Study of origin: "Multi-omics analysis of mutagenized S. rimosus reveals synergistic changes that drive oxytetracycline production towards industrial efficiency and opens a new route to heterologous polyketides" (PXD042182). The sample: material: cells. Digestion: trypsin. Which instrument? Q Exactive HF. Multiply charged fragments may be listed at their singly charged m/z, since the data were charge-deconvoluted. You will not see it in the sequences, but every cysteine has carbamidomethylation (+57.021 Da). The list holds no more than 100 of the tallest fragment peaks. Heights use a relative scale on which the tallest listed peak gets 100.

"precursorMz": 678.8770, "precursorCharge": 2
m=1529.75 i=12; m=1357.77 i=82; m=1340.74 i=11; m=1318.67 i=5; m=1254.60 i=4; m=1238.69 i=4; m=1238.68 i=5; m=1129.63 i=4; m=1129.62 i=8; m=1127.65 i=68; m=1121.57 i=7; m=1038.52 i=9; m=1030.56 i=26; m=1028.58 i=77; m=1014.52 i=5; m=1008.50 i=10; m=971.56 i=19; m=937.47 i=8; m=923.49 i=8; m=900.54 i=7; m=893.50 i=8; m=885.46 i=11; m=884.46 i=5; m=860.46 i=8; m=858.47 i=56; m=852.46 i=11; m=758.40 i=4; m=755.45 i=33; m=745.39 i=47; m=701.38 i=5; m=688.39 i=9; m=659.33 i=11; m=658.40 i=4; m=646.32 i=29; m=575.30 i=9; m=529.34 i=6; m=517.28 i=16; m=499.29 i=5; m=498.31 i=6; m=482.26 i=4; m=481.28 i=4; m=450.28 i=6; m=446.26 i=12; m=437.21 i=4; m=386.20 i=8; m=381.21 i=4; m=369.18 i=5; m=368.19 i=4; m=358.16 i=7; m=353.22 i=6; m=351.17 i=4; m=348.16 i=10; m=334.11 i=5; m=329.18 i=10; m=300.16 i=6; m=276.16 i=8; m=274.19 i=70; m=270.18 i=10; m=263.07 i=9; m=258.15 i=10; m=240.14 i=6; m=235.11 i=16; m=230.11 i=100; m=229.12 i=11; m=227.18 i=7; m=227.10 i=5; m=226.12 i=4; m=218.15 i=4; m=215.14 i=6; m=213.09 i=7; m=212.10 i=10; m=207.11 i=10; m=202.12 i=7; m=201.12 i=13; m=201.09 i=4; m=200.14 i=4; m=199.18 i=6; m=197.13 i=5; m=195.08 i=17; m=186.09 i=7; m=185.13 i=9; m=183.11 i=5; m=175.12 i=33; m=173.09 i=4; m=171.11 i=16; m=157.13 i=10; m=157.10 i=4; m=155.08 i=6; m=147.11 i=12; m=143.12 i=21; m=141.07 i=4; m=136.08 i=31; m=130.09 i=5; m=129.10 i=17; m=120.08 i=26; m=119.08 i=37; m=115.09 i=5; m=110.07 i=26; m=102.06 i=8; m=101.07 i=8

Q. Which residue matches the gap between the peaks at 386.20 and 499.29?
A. A gap of 113.09 fits leucine or isoleucine (L/I), residue mass 113.08.

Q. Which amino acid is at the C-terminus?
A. R = arginine.

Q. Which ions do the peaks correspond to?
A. 175.12 y1, 274.19 y2, 517.28 y5, 646.32 y6, 745.39 y7, 858.47 y8, 971.56 y9, 1028.58 y10, 1127.65 y11, 230.11 b2, 329.18 b3, 386.20 b4, 499.29 b5, 1238.68 y12-NH3, 212.10 b2-H2O, 213.09 b2-NH3, 368.19 b4-H2O, 369.18 b4-NH3, 481.28 b5-H2O, 482.26 b5-NH3, 202.12 a2, 129.10 int VG-CO, 143.12 int GL-CO, 157.10 int VG, 171.11 int GL, 173.09 int EA-CO, 199.18 int LL-CO, 201.09 int EA, 201.12 int VE-CO, 227.18 int LL, 229.12 int VE, 270.18 int VGL, 300.16 int VEA, 101.07 immonium Q, 102.06 immonium E

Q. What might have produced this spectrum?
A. TQVGLLVEAGDVR [0.99]